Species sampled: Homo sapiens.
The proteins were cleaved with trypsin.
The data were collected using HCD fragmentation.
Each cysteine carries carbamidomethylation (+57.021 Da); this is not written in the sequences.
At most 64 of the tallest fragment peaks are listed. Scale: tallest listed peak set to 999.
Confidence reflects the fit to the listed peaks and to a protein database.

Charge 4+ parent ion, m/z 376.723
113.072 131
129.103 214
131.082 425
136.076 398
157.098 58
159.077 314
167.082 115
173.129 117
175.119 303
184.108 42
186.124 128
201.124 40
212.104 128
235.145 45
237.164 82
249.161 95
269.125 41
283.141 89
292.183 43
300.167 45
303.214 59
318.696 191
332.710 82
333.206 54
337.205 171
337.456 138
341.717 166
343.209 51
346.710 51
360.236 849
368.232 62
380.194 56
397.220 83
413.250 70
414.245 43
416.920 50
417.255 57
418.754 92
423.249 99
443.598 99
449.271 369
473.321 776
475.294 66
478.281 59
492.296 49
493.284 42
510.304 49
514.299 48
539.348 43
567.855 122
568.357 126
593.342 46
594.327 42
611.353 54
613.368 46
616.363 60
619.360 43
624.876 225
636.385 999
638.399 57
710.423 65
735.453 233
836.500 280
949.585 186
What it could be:
* ASPNGKLTVYLGKR (confidence 0.99)
Formula: C67H114N20O19
Theoretical neutral mass: 1502.8569 Da
Protein's organism: Homo sapiens
Residues whose order the peaks leave open: none
Ion assignments: 131.082 a2, 136.076 imm. Y, 159.077 b2, 173.129 internal-TV-CO, 175.119 y1, 184.108 internal-PN-CO, 186.124 internal-GK, 201.124 internal-TV, 212.104 internal-PN, 237.164 y4^2, 269.125 internal-PNG, 300.167 internal-NGK, 303.214 y2, 318.696 y5^2, 337.205 y12^4, 337.456 y12^4 isotope, 343.209 y3-NH3, 360.236 y3, 368.232 y6^2, 397.220 internal-PNGK, 413.250 internal-NGKL, 416.920 y11^3, 417.255 y11^3 isotope, 418.754 y7^2, 449.271 y12^3, 473.321 y4, 475.294 y8^2, 478.281 y13^3, 510.304 internal-PNGKL, 539.348 y9^2, 567.855 y10^2, 568.357 y10^2 isotope, 611.353 internal-PNGKLT, 616.363 y11-NH3^2, 619.360 y5-NH3, 624.876 y11^2, 636.385 y5, 735.453 y6, 836.500 y7, 949.585 y8